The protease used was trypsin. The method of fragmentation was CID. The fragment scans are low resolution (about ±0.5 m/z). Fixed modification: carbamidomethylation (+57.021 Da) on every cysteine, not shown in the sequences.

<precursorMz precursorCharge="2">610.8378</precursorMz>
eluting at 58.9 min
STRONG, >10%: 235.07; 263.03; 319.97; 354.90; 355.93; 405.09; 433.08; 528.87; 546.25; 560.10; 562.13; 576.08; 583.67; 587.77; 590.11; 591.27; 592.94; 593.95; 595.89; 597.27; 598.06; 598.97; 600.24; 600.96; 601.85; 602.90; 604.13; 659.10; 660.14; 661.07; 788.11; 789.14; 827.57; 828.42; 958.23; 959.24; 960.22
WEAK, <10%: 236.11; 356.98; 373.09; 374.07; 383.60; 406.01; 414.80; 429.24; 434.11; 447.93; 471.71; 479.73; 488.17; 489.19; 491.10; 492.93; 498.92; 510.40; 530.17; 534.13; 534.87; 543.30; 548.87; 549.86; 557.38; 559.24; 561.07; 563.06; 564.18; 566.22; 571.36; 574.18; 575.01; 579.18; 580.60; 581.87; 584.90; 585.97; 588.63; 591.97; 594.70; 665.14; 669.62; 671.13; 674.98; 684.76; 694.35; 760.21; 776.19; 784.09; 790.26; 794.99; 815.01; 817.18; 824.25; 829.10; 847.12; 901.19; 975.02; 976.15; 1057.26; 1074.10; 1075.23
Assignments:
- 374.07: y3 +QVK
- 560.10: y4 +W
- 659.10: y5 +V
- 788.11: y6 +E
- 958.23: y8 +GI
- 263.03: b2 +YV
- 319.97: b3 +G
- 433.08: b4 +I
- 562.13: b5 +E
- 661.07: b6 +V
- 847.12: b7 +W
- 235.07: a2
- 405.09: a4
- 601.85: p-H2O²⁺
- 561.07: y4 13C
- 563.06: b5 13C
- 789.14: y6 13C
- 959.24: y8 13C
Candidate peptides:
  YVGIEVWQVK (leaning, 75%)
  YVGLEVWQVK (doubtful, 20%)
Neutral mass: 1219.661 Da